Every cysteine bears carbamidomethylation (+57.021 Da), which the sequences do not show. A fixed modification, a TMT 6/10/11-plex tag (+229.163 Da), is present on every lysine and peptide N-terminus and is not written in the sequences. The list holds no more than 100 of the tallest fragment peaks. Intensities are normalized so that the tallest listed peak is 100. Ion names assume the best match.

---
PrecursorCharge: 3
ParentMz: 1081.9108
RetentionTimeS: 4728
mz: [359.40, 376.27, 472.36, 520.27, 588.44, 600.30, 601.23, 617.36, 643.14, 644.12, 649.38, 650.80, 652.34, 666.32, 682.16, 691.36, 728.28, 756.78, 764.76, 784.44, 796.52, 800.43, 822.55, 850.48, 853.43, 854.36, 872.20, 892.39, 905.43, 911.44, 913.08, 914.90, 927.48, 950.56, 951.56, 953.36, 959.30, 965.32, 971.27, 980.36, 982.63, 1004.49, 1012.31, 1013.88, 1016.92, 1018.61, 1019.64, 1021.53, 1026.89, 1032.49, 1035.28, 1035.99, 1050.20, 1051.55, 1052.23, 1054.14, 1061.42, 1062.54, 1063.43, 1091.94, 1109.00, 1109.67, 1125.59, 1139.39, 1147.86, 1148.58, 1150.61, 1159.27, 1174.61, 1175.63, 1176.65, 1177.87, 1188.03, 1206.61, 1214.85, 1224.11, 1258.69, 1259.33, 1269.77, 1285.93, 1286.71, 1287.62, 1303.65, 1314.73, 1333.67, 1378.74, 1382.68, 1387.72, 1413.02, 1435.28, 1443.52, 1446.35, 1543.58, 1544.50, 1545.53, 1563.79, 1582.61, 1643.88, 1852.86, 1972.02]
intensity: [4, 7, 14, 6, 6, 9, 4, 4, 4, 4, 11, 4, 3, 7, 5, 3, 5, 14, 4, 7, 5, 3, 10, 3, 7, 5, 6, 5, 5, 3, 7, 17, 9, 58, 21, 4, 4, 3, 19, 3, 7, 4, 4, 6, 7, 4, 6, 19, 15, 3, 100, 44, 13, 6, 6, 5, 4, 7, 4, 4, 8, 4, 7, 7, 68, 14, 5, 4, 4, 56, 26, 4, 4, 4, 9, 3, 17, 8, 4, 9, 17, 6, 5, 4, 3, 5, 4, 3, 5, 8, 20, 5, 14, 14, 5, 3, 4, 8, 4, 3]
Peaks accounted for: 376.27 (y1), 472.36 (b2 or y2-NH3), 588.44 (y8^2), 600.30 (b3), 601.23 (b3 iso1), 649.38 (y3), 652.34 (y9^2), 756.78 (b11^2), 796.52 (y4), 850.48 (b13^2), 853.43 (y5), 854.36 (y5 iso1), 914.90 (b14^2), 927.48 (b6), 950.56 (y6), 951.56 (y6 iso1), 971.27 (b15^2 or y15-H2O^2), 1035.28 (b16^2), 1109.00 (y17^2), 1147.86 (b18^2), 1159.27 (y18^2), 1175.63 (y8), 1176.65 (y8 iso1), 1258.69 (y20^2), 1286.71 (y9-NH3), 1287.62 (y9-NH3 iso1), 1303.65 (y9), 1382.68 (b10), 1443.52 (y23^2)
Candidate peptides: {"ELQQAQTTRPESTQIQPQPGFCIK": 0.99}
Modified residues: only the fixed ones; Chemical formula: C135[13C]8H233N37[15N]2O44S; Monoisotopic mass: 3242.7123 Da; Backbone bonds with an ion: 16 of 23; Species: Homo sapiens; Residues the ladder does not order: L2-Q3, A5-Q6, T8-P10, S12-T13, P17-Q18, C22-I23

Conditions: The sample analysed here came from Homo sapiens. Peptides were produced with trypsin as the protease. Recorded with CID fragmentation (instrument: Orbitrap Fusion Lumos). Fragment masses are of low resolution, good to about 0.5 m/z.